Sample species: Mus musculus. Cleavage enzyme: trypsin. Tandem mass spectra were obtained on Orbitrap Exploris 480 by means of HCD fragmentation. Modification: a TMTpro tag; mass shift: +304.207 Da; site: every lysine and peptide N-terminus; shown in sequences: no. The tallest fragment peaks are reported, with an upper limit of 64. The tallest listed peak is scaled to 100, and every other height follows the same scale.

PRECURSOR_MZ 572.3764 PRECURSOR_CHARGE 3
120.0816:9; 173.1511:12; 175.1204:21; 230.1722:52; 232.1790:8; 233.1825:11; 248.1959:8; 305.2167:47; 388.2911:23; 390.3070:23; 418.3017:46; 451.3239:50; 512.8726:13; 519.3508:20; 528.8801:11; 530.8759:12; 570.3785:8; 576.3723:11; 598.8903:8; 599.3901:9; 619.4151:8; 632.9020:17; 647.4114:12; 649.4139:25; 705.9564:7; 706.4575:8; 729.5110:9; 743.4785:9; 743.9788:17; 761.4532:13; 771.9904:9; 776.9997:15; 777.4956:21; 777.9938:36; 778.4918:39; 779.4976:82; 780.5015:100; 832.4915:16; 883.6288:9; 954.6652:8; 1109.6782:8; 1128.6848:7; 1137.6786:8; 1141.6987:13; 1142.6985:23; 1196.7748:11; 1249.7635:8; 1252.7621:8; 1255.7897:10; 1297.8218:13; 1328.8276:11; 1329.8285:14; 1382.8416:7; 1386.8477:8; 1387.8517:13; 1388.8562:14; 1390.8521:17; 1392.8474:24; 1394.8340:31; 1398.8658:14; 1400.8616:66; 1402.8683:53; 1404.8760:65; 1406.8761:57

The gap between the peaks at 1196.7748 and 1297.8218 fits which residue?
Delta = 101.0470; match: threonine (T) (residue mass 101.0477).

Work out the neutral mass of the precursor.
Using (m/z − 1.00728) × 3, the mass is 1714.107 Da.

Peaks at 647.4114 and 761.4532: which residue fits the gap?
The separation is 114.0418, consistent with asparagine (N) at residue mass 114.0429.

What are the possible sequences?
ITGANAKK (99%)

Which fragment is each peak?
y1 +K 451.3239
y2 +K 883.6288
y3 +A 954.6652
y5 2+ +AN 570.3785
y6 +G 1196.7748
y6 2+ 598.8903
y7 +T 1297.8218
y7 2+ 649.4139
b1 +I 418.3017
b2 +T 519.3508
b3 +G 576.3723
b4 +A 647.4114
b5 +N 761.4532
b6 +A 832.4915
b7 2+ +K 632.9020
a1 390.3070
a4 619.4151
tag ion 305.2167
y6 2+ M+1 599.3901

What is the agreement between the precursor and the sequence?
Error in ppm: +8.8 (calculated m/z 572.3714).

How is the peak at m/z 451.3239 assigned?
m/z 451.3239, ion y1, the last residue (K), charge 1+.

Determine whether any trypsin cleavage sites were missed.
The peptide has 1, after K7.